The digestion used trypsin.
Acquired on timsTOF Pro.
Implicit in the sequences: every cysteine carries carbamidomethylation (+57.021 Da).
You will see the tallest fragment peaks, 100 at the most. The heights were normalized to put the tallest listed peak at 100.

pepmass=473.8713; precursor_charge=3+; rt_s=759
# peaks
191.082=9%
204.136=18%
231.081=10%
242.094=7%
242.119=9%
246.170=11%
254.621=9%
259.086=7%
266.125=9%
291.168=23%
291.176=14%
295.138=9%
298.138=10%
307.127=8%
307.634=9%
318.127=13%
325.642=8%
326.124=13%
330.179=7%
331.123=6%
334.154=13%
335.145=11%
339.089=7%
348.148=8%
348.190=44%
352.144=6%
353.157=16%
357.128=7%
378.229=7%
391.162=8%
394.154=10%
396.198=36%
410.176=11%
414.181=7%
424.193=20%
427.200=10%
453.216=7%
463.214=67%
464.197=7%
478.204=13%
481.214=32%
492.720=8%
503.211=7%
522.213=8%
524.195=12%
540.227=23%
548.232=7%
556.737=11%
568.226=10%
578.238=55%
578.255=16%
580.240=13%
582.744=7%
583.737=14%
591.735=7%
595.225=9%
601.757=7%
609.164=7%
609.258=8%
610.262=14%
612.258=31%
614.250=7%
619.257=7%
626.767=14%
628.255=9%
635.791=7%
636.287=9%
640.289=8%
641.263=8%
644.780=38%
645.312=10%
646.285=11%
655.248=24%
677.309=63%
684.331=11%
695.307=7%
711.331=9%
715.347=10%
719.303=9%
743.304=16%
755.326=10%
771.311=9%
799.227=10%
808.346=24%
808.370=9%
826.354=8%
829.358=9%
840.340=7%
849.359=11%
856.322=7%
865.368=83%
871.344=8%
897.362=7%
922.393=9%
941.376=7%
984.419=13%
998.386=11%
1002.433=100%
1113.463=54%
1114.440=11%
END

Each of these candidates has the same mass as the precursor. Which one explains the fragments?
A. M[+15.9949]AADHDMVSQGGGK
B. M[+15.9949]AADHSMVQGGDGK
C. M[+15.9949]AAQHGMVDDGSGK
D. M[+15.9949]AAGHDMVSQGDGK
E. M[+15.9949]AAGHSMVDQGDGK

C: M[+15.9949]AAQHGMVDDGSGK. b and y ions with a match: 2 for A, 1 for B, 11 for C, 1 for D and 2 for E.

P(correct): 0.90
Other possibilities: MAAQH[+15.9949]GMVDDGSGK - 0.10
Fragment matches under the best match: y2 204.14, y3 291.17, y4 348.19, y5 463.21, y6 578.24, y7 677.31, y8 808.35, y9 865.37, y10 1002.43, b6 612.26, b7 743.30, y4-H2O 330.18, y9-H2O^2+ 424.19, y10-H2O 984.42, y10-H2O^2+ 492.72, y11-NH3 1113.46, y11-H2O^2+ 556.74, b6-NH3 595.23, b13-H2O^2+ 628.26, a2 191.08, internal QH 266.13